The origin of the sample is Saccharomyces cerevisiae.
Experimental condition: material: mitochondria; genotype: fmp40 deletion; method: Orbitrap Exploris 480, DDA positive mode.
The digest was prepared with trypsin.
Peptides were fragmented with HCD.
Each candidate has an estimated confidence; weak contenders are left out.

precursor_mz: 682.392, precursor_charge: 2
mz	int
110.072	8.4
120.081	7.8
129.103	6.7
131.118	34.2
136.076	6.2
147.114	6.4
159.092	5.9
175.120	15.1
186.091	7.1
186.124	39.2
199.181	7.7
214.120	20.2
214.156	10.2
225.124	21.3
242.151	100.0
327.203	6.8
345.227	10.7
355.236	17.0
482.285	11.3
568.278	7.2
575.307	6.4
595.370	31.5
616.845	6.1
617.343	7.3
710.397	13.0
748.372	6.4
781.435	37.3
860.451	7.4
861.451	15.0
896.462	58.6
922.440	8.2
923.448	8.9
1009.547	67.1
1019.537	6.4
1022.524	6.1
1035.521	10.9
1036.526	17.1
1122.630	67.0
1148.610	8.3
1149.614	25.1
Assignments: {"242.151": "b2", "1009.547": "y9", "1122.630": "y10", "896.462": "y8", "781.435": "y7", "595.370": "y5", "225.124": "b2-17", "355.236": "b3", "175.120": "y1", "710.397": "y6", "482.285": "y4", "345.227": "y3", "214.156": "a2", "110.072": "immonium H", "617.343": "y11-18^2 M+1", "616.845": "y11-18^2"}
Candidate peptides:
#1 LQILDADIHGLR, 0.99
PTMs: none; Calculated mass: 1362.7619 Da; Matched intensity: 63%; Backbone bonds with an ion: 9 of 11; Organism: Saccharomyces cerevisiae; Precursor neutral mass: 1362.769 Da; Order taken from the database: L1-Q2, G10-L11